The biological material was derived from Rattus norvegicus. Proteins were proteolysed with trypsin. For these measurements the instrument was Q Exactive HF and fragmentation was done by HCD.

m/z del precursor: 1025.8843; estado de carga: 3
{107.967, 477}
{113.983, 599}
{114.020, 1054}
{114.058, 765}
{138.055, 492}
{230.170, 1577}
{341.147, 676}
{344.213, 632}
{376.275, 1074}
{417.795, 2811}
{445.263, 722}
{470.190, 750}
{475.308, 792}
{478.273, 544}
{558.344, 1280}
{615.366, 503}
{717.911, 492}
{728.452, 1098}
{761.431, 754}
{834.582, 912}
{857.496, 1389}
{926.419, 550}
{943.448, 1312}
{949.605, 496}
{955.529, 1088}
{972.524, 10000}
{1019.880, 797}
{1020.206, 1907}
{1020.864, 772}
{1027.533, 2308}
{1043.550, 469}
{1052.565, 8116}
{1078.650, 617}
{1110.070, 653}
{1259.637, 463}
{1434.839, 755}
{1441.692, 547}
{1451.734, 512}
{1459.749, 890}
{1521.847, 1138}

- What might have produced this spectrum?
  [TMT6plex]-NTLGLEDPGGEEISGGELEDTK[TMT6plex]K[TMT6plex], 99%

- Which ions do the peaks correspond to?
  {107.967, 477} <none>
{113.983, 599} <none>
{114.020, 1054} <none>
{114.058, 765} <none>
{138.055, 492} <none>
{230.170, 1577} <whole tag>
{341.147, 676} <int PGGE>
{344.213, 632} <b(1)>
{376.275, 1074} <y(1)>
{417.795, 2811} <y(3)(2+)>
{445.263, 722} <b(2)>
{470.190, 750} <int PGGEE>
{475.308, 792} <y(4)(2+)>
{478.273, 544} <none>
{558.344, 1280} <b(3)>
{615.366, 503} <b(4)>
{717.911, 492} <y(9)(2+)>
{728.452, 1098} <b(5)>
{761.431, 754} <y(10)(2+)>
{834.582, 912} <y(3)>
{857.496, 1389} <b(6)>
{926.419, 550} <none>
{943.448, 1312} <none>
{949.605, 496} <y(4)>
{955.529, 1088} <none>
{972.524, 10000} <b(7)>
{1019.880, 797} <p-H2O(3+)>
{1020.206, 1907} <p-NH3(3+)>
{1020.864, 772} <none>
{1027.533, 2308} <none>
{1043.550, 469} <y(16)-H2O(2+)>
{1052.565, 8116} <y(16)(2+)>
{1078.650, 617} <y(5)>
{1110.070, 653} <y(17)(2+)>
{1259.637, 463} <y(20)(2+)>
{1434.839, 755} <y(9)>
{1441.692, 547} <b(12)>
{1451.734, 512} <none>
{1459.749, 890} <none>
{1521.847, 1138} <y(10)>